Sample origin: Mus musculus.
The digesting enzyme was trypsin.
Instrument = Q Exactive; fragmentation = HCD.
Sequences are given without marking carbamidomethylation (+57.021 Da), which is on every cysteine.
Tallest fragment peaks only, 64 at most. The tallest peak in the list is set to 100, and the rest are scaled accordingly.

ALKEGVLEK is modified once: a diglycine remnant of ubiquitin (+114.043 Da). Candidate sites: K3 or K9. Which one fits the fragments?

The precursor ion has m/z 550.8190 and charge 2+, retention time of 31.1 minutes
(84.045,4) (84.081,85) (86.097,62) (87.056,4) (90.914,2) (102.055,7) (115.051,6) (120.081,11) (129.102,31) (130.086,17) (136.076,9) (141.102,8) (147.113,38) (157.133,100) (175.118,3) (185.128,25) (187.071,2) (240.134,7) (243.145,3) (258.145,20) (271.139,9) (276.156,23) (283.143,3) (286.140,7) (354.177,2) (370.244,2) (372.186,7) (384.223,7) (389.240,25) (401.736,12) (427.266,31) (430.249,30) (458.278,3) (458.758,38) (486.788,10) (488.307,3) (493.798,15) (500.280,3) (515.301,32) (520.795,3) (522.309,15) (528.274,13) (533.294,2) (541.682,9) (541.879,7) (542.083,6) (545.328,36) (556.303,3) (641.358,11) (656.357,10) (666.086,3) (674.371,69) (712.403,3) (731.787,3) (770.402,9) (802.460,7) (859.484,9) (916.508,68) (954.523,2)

K3 accounts for y1 at 147.113, y5 at 545.328 and y6 at 674.371, which K9 cannot do. Site assignment: K3 (ALK[GG]EGVLEK).

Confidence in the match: firm, 99%
Fragment matches: imm E-H2O at 84.045; imm K-NH3 at 84.081; imm L/I at 86.097; imm E at 102.055; y1-H2O at 129.102; y1-NH3 at 130.086; y1 at 147.113; a2 at 157.133; b2 at 185.128; int EG at 187.071; y2-H2O at 258.145; y2 at 276.156; int EGV at 286.140; int K[GG]E-H2O at 354.177; int K[GG]E at 372.186; y3 at 389.240; b3 at 427.266; y7 2+ at 458.758; y4 at 488.307; y8 2+ at 515.301; int K[GG]EGV at 528.274; y5 at 545.328; b4 at 556.303; y6-H2O at 656.357; y6 at 674.371; b6 at 712.403; y7 at 916.508; b8 at 954.523